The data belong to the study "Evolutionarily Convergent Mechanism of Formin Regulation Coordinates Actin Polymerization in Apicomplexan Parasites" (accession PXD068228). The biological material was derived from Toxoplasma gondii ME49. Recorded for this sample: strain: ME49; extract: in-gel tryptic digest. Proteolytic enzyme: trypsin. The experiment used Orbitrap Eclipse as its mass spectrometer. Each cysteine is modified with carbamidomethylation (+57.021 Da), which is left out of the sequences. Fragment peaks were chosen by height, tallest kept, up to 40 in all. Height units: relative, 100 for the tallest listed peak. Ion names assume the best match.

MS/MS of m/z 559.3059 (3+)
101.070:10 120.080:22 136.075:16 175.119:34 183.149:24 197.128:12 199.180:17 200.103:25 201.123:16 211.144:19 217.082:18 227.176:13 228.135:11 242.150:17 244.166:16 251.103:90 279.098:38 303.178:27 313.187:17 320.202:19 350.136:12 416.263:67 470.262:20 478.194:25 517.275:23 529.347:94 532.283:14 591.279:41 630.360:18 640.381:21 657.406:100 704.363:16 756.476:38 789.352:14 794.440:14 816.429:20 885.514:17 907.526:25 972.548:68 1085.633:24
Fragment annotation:
- y1 +R, 175.119
- y2 +Q, 303.178
- y3 +I, 416.263
- y4 +L, 529.347
- y5 +Q, 657.406
- y6 +V, 756.476
- y7 +E, 885.514
- y8 +S, 972.548
- y9 +I, 1085.633
- b2 +DY, 279.098
- b3 +A, 350.136
- b4 +Q, 478.194
- b5 +L, 591.279
- b6 +I, 704.363
- y5-NH3, 640.381
- a2, 251.103
- int(LI-CO), 199.180
- int(AQ), 200.103
- int(IS), 201.123
- int(SE), 217.082
- int(LI), 227.176
- int(VQ), 228.135
- int(QL), 242.150
- int(AQL), 313.187
- int(EVQL), 470.262
- imm. Q, 101.070
- imm. Y, 136.075
Likeliest peptide: DYAQLISEVQLIQR
Match probability: 99%
Modifications: none | Precursor mass error: +1.1 ppm | Explained intensity: 79% | Cleavages seen: 12 of 13 | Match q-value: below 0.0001 | Source protein: Dynein heavy chain, cytoplasmic (TGME49_294550, S8FCG7) | Position in protein: 3639-3652 | Protein's organism: Toxoplasma gondii